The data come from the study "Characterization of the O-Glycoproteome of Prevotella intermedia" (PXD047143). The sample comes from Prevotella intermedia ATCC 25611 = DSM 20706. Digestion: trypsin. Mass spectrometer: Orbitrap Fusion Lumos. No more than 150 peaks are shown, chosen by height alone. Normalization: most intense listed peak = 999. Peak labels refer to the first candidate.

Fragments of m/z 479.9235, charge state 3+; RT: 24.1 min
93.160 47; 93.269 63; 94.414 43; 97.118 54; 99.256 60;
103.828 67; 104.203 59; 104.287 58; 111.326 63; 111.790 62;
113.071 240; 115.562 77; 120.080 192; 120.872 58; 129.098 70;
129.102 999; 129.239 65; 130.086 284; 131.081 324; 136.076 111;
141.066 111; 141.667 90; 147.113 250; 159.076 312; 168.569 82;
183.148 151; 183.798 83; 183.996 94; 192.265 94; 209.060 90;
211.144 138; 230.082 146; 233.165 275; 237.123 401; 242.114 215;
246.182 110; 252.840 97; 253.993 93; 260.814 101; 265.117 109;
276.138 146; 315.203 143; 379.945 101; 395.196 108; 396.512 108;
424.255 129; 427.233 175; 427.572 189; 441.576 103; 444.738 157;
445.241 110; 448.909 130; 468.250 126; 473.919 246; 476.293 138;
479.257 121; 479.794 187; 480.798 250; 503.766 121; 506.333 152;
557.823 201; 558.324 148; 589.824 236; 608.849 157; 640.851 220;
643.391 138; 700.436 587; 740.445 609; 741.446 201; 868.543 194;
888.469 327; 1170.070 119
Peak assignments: 129.102 = y(1)-18, 740.445 = y(6), 131.081 = a(2), 159.076 = b(2), 130.086 = y(1)-17, 147.113 = y(1), 473.919 = p-18^3, 589.824 = y(9)^2, 242.114 = b(3)-18, 557.823 = y(9)-64^2, 741.446 = y(6) M+1, 868.543 = y(7), 120.080 = imm F, 427.233 = y(10)^3, 506.333 = y(4), 558.324 = y(9)-64^2 M+1, 643.391 = y(5), 141.066 = b(2)-18, 136.076 = imm Y, 246.182 = y(2)
ID: GTTYM(ox)KPHLFVK [secure]
Theoretical neutral mass: 1436.7486 Da
Intensity explained: 43%
Bond coverage: 8 of 11
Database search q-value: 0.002
Precursor neutral mass: 1436.749 Da
Cleavage: one end was not made by the enzyme
Order not fixed by the main ion series: G1-T2, Y4-M5, L9-F10